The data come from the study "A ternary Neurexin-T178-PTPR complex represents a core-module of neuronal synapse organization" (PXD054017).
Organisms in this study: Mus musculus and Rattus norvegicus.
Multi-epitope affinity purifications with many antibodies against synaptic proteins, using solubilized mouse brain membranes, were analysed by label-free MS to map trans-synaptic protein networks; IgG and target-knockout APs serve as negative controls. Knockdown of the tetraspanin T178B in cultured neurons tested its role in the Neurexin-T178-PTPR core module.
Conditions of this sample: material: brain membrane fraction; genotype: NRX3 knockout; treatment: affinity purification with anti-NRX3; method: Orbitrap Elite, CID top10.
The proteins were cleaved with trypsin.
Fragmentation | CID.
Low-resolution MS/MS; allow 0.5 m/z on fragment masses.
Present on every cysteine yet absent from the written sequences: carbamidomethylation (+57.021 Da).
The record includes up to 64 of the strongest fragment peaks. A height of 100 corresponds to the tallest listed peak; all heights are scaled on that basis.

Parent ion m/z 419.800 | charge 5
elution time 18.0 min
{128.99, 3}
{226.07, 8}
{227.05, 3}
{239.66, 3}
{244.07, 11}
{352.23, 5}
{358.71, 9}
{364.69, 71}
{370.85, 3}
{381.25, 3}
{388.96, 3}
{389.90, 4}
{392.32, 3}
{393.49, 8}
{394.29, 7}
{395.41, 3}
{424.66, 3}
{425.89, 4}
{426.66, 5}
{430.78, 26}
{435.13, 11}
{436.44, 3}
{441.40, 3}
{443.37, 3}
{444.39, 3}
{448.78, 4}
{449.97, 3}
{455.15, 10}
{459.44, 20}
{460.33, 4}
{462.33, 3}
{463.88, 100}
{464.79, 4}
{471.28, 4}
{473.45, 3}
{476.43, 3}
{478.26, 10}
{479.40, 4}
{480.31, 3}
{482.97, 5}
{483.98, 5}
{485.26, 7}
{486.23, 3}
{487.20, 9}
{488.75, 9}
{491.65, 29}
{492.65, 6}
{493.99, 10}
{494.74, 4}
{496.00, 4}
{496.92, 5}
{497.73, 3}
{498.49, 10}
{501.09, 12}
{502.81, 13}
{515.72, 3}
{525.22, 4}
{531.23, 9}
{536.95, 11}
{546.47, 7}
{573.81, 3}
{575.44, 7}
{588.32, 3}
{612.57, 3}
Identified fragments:
381.25 y3 +HPK
478.26 y4 +P
364.69 y10(3+)
536.95 y14(3+)
487.20 b4
502.81 b8(2+)
244.07 b2 or y2
479.40 y4+i
Candidates, best first: {"DQDQQHDHPYGAPKPHPK": "99%"}
PTMs: none
Theoretical neutral mass: 2093.9667 Da
Share of listed intensity explained: 23%
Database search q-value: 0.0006
Protein's organism: Mus musculus
Precursor neutral mass: 2093.964 Da